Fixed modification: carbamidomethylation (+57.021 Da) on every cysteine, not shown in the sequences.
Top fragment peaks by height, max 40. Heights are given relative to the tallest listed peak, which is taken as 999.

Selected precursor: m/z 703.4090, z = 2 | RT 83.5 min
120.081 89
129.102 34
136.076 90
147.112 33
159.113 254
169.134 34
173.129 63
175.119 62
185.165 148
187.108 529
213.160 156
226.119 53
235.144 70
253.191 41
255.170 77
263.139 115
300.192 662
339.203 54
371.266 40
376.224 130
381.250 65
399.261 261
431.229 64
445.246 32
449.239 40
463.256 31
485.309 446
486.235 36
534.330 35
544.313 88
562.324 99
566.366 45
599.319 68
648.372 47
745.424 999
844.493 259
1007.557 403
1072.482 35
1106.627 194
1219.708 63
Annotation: {"y1 +K": 147.112, "y4 +PQL": 485.309, "y5 +Y": 648.372, "y6 +P": 745.424, "y7 +V": 844.493, "y8 +Y": 1007.557, "y9 +V": 1106.627, "y10 +I": 1219.708, "b2 +SV": 187.108, "b3 +I": 300.192, "b4 +V": 399.261, "b5 +Y": 562.324, "y1-H2O": 129.102, "b4-H2O": 381.250, "b5-H2O": 544.313, "a2": 159.113, "a4": 371.266, "a5": 534.330, "VI-CO internal": 185.165, "VI internal": 213.160, "PQ internal": 226.119, "VY-CO internal": 235.144, "VY internal": 263.139, "PQL internal": 339.203, "IVY internal": 376.224, "PYPQ internal": 486.235, "PYPQL internal": 599.319, "imm. Y": 136.076}
Peptide matches:
#1 SVIVYVPYPQLK [0.99]
Modifications: none
Monoisotopic mass: 1404.8017 Da
Share of listed intensity explained: 90%
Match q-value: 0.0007
Taxon: Pristionchus pacificus
Neutral mass: 1404.803 Da

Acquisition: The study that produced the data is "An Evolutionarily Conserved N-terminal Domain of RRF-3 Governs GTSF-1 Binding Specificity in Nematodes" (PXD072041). Species listed for the study: Caenorhabditis briggsae and Pristionchus pacificus. Conditions of this sample: material: whole animals (gravid adults); genotype: wild type; treatment: IgG control (rabbit IgG); time: adult; extract: immunoprecipitation. The protein sample was treated with trypsin for digestion. Which instrument and fragmentation? Q Exactive Plus and HCD.